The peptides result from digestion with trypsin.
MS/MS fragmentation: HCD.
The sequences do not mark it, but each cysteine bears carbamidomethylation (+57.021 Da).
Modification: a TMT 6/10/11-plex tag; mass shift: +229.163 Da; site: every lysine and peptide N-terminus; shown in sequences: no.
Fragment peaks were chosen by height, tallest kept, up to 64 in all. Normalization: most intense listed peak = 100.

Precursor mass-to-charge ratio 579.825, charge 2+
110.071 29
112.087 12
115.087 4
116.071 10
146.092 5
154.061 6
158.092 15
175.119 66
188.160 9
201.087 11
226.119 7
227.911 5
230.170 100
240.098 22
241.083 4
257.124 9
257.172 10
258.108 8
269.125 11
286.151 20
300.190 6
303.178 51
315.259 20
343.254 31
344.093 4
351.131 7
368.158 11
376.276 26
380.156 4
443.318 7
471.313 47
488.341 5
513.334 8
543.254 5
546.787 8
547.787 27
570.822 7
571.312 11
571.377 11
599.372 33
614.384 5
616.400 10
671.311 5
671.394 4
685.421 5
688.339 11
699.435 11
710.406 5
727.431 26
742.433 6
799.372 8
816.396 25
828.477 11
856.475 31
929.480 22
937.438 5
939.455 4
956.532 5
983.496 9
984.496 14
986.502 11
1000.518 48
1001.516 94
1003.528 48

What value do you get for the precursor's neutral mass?
Multiplying (m/z − 1.00728) by 2 gives a neutral mass of 1157.635 Da.

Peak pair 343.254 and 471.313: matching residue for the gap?
Peak-to-peak difference 128.059; matches glutamine (Q), residue mass 128.059.

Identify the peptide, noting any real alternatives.
LQQQEQR (0.99)

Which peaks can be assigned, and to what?
imm R-NH3 = 112.087, y(1)-NH3 = 158.092, y(1) = 175.119, cleaved tag = 230.170, y(2)-NH3 = 286.151, y(2) = 303.178, a(1) = 315.259, b(1) = 343.254, a(2) = 443.318, b(2) = 471.313, y(4)-NH3 = 543.254, precursor-H2O++ = 570.822, precursor-NH3++ = 571.312, a(3) = 571.377, b(3) = 599.372, y(5)-NH3 = 671.311, y(5) = 688.339, a(4) = 699.435, b(4)-NH3 = 710.406, b(4) = 727.431, y(6)-NH3 = 799.372, y(6) = 816.396, a(5) = 828.477, b(5) = 856.475